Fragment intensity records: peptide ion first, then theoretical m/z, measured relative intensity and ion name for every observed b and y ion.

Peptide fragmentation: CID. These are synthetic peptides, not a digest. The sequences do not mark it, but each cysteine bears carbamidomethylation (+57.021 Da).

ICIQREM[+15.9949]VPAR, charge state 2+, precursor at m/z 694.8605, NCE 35
246.156; 6% y2
274.122; 29% b2
295.160; 2% y5++
336.187; 1% b5++
343.209; 74% y3
387.206; 9% b3
442.277; 27% y4
474.225; 2% b7++
501.761; 3% y8++
515.265; 6% b4
523.760; 3% b8++
558.303; 29% y9++
572.286; 3% b9++
589.313; 70% y5
638.318; 7% y10++
671.366; 34% b5
718.355; 27% y6
800.408; 89% b6
874.456; 5% y7
947.444; 20% b7
1002.515; 1% y8
1046.512; 100% b8
1115.599; 2% y9
1143.565; 1% b9
1214.602; 44% b10

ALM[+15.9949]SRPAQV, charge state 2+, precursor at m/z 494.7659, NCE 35
185.128; 5% b2
246.145; 3% y2
317.182; 1% y3
329.188; 1% y6++
332.164; 6% b3
336.679; 1% b6++
372.197; 1% b7++
402.705; 29% y7++
414.235; 49% y4
419.196; 3% b4
436.226; 100% b8++
459.247; 5% y8++
570.336; 4% y5
575.297; 53% b5
657.368; 23% y6
672.350; 1% b6
743.387; 8% b7
804.403; 20% y7
871.445; 3% b8
917.487; 1% y8

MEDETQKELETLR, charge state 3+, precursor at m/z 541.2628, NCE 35
175.119; 1% y1
195.129; 1% y3++
259.650; 1% y4++
261.090; 9% b2
288.203; 1% y2
316.192; 1% y5++
376.117; 2% b3
380.714; 1% y6++
389.251; 7% y3
431.684; 1% b7++
444.761; 3% y7++
496.205; 4% b8++
505.160; 2% b4
508.790; 1% y8++
518.293; 15% y4
552.747; 3% b9++
559.314; 6% y9++
606.208; 1% b5
617.269; 2% b10++
623.836; 10% y10++
631.377; 7% y5
667.793; 1% b11++
681.349; 100% y11++
724.335; 1% b12++
734.266; 2% b6
745.870; 67% y12++
760.420; 3% y6
862.361; 1% b7
888.515; 1% y7
991.404; 2% b8
1016.573; 1% y8
1104.488; 1% b9
1117.621; 1% y9
1233.530; 1% b10

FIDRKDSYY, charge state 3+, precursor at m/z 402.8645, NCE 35
182.081; 45% y1
261.160; 17% b2
266.648; 1% b4++
330.695; 1% b5++
338.153; 1% y5++
345.145; 1% y2
376.187; 3% b3
416.203; 7% y6++
431.725; 2% b7++
432.177; 2% y3
473.717; 100% y7++
513.256; 79% b8++
530.259; 51% y8++
532.288; 2% b4
547.203; 1% y4
660.383; 1% b5
675.298; 1% y5
775.410; 2% b6
862.442; 1% b7

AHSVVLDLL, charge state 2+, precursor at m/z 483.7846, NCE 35
198.106; 1% b4++
209.103; 1% b2
245.186; 10% y2
247.640; 1% b5++
296.135; 1% b3
304.182; 1% b6++
360.213; 8% y3
361.695; 6% b7++
395.204; 2% b4
418.237; 100% b8++
448.266; 1% y8++
473.297; 6% y4
494.272; 11% b5
572.365; 2% y5
607.356; 18% b6
671.434; 1% y6
722.383; 36% b7
758.466; 1% y7
835.467; 45% b8
895.525; 1% y8

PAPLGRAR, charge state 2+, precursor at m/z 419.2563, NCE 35
169.097; 6% b2
175.119; 6% y1
230.143; 1% y4++
246.156; 1% y2
266.150; 1% b3
286.685; 1% y5++
332.200; 1% b7++
335.211; 100% y6++
370.730; 16% y7++
379.234; 2% b4
402.257; 7% y3
459.279; 4% y4
572.363; 2% y5
592.357; 2% b6
663.394; 4% b7
669.415; 12% y6
740.453; 2% y7

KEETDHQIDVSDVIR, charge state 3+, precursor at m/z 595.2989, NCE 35
175.119; 1% y1
194.097; 1% b3++
194.139; 1% y3++
258.145; 3% b2
288.203; 2% y2
295.169; 1% y5++
302.135; 1% b5++
370.664; 11% b6++
387.187; 20% b3
387.271; 20% y3
402.217; 1% y7++
434.693; 85% b7++
488.235; 1% b4
491.235; 42% b8++
502.298; 11% y4
522.788; 5% y9++
548.749; 37% b9++
589.330; 100% y5
591.317; 2% y10++
598.283; 1% b10++
603.262; 6% b5
641.799; 5% b11++
648.831; 1% y11++
688.399; 35% y6
699.313; 30% b12++
699.355; 30% y12++
740.321; 34% b6
748.847; 6% b13++
763.876; 27% y13++
803.426; 81% y7
805.389; 8% b14++
828.397; 79% y14++
868.380; 5% b7
916.510; 57% y8
981.464; 2% b8
1044.568; 6% y9
1096.491; 1% b9
1181.627; 1% y10
1296.654; 1% y11
1397.618; 1% b12
1397.702; 1% y12
1496.686; 1% b13

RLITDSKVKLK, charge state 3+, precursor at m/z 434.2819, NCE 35
147.113; 2% y1
192.142; 1% b3++
244.184; 1% y4++
260.197; 2% y2
270.192; 1% b2
308.231; 2% y5++
351.747; 91% y6++
383.277; 3% b3
388.292; 3% y3
407.743; 6% b7++
409.261; 2% y7++
457.277; 2% b8++
484.324; 2% b4
487.360; 15% y4
516.327; 1% y9++
521.324; 5% b9++
572.869; 1% y10++
577.866; 12% b10++
599.351; 100% b5
615.455; 1% y5
686.383; 5% b6
702.487; 1% y6
814.478; 1% b7
817.514; 1% y7
913.547; 1% b8
918.562; 1% y8
1031.646; 1% y9

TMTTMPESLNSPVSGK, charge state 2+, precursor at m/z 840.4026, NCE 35
291.166; 1% y3
334.143; 1% b3
390.235; 1% y4
401.227; 1% y8++
435.191; 1% b4
487.287; 5% y5
509.264; 1% y10++
557.791; 6% y11++
566.231; 10% b5
574.320; 6% y6
623.311; 4% y12++
663.284; 1% b6
688.362; 6% y7
724.359; 15% y14++
789.879; 1% y15++
792.327; 2% b7
801.446; 4% y8
879.359; 1% b8
888.479; 4% y9
992.443; 1% b9
1017.521; 3% y10
1106.486; 3% b10
1114.574; 100% y11
1193.518; 3% b11
1245.614; 5% y12
1290.570; 1% b12
1346.662; 3% y13
1389.639; 2% b13
1447.710; 2% y14
1476.671; 1% b14
1533.692; 1% b15

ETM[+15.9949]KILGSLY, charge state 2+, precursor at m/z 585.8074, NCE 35
182.081; 30% y1
231.098; 2% b2
295.165; 46% y2
310.160; 1% b5++
378.133; 1% b3
382.197; 10% y3
395.212; 1% b7++
397.245; 1% y7++
439.219; 100% y4
470.762; 5% y8++
495.270; 47% b9++
506.228; 4% b4
521.286; 5% y9++
552.303; 63% y5
619.312; 13% b5
665.387; 8% y6
732.396; 44% b6
789.417; 5% b7
793.482; 11% y7
876.450; 17% b8
940.517; 9% y8
989.534; 18% b9
1041.565; 1% y9

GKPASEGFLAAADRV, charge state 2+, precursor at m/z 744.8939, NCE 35
274.187; 4% y2
283.176; 1% b3
314.158; 1% b7++
354.214; 1% b4
358.208; 1% y7++
387.693; 1% b8++
389.214; 2% y3
441.246; 2% b5
444.235; 1% b9++
460.251; 8% y4
460.253; 8% y9++
515.272; 1% b11++
531.289; 15% y5
550.790; 1% b12++
568.291; 1% y11++
570.288; 3% b6
602.326; 20% y6
603.809; 1% y12++
608.304; 1% b13++
627.310; 3% b7
652.336; 100% y13++
686.354; 7% b14++
715.410; 13% y7
716.383; 4% y14++
774.378; 3% b8
862.478; 8% y8
887.462; 5% b9
919.500; 23% y9
958.499; 5% b10
1029.536; 3% b11
1048.542; 8% y10
1100.573; 2% b12
1135.574; 18% y11
1206.611; 5% y12
1215.600; 3% b13
1303.664; 26% y13
1371.702; 1% b14